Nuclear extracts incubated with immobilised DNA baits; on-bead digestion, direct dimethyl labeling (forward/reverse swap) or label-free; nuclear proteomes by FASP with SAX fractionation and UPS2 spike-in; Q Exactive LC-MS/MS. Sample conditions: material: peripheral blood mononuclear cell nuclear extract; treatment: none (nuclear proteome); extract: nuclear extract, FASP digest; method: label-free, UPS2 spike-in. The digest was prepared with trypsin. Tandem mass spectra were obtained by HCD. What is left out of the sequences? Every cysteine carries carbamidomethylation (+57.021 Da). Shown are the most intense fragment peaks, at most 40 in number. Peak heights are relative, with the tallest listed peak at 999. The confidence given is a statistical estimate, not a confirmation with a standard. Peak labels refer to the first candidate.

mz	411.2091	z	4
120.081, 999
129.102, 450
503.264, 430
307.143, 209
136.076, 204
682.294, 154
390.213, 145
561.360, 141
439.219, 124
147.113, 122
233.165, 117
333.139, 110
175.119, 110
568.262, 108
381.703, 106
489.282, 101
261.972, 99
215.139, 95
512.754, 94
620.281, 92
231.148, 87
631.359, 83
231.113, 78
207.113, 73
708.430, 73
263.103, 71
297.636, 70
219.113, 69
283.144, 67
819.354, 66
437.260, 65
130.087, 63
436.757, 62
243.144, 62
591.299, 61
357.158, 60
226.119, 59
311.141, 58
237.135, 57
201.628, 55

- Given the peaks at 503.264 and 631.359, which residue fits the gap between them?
  With a residue mass of 128.095, lysine (K) matches the gap of 128.095.

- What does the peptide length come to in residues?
  A total of 13 residues.

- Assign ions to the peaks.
  147.11 is y_1+; 307.14 is y_2+; 503.26 is y_4+; 631.36 is y_5+; 381.70 is y_6++; 439.22 is y_7++; 512.75 is y_8++; 243.14 is b_2+; 390.21 is b_3+; 489.28 is b_4+; 129.10 is y_1-H2O+; 130.09 is y_1-NH3+; 568.26 is y_9-H2O++; 226.12 is b_2-NH3+; 263.10 is int. FD; 357.16 is int. PVC; 120.08 is immonium F

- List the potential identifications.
  NKFVEFDMKPVCK
Est. probability: 0.99

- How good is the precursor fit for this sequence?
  +1.1 ppm, based on a calculated m/z of 411.2086.